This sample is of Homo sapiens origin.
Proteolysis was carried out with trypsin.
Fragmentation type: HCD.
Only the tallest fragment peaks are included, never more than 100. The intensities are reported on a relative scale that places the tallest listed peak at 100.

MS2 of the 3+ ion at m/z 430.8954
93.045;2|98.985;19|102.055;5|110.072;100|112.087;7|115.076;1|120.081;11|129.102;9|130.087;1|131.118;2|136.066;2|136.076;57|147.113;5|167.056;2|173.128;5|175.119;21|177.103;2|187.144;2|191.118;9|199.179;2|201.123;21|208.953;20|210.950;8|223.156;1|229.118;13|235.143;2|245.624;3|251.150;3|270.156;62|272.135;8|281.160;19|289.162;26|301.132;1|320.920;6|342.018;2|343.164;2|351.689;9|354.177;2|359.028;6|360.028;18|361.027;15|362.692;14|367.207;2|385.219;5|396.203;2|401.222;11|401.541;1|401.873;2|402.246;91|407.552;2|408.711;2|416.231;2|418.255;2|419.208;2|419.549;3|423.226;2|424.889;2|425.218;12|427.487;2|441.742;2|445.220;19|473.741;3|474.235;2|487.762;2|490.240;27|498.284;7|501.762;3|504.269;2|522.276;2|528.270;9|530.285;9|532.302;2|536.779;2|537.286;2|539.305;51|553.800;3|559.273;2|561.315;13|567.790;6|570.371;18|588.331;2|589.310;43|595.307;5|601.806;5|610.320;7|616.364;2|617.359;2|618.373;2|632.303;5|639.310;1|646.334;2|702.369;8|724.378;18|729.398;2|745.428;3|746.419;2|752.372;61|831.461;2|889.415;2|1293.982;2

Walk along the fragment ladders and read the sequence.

The 3+ precursor at m/z 430.8954 corresponds to a neutral mass of 1289.664 Da.

y ladder from the C-terminus, baseline water + proton = 19.018:
y1 175.119: +156.101 = R
y2 289.162: +114.043 = N
y3 402.246: +113.084 = L/I
y4 539.305: +137.059 = H
y5 702.369: +163.064 = Y
How far from the last y ion to MH+? 588.30 = a stretch of undetermined residues

b ladder from the N-terminus, baseline proton = 1.007:
b 490.240: +489.233 = a stretch of undetermined residues
b 589.310: +99.070 = V
b 752.372: +163.062 = Y

What the steps support is <489.233>VYHLNR; they leave the rest open. I and L are not distinguished.

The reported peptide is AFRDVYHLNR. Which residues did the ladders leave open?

The gap of 489.233 is AFRD, calculated 489.234.
Whole peptide: calculated 1289.663 Da, measured 1289.664.

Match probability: 0.99
Ions assigned: [(110.072, "imm. H"), (112.087, "imm. R-17"), (120.081, "imm. F"), (136.076, "imm. Y"), (175.119, "y1"), (191.118, "a2"), (223.156, "internal HL-28"), (245.624, "b4^2"), (251.150, "internal HL"), (270.156, "y4^2"), (272.135, "y2-17"), (289.162, "y2"), (301.132, "internal YH"), (351.689, "y5^2"), (385.219, "y3-17"), (401.222, "y6^2"), (402.246, "y3"), (424.889, "p-18^3"), (425.218, "p-17^3"), (445.220, "b7^2"), (490.240, "b4"), (501.762, "b8^2"), (522.276, "y4-17"), (528.270, "y8-17^2"), (539.305, "y4"), (561.315, "a5"), (589.310, "b5"), (601.806, "y9-17^2"), (610.320, "y9^2"), (702.369, "y5"), (724.378, "a6"), (752.372, "b6")]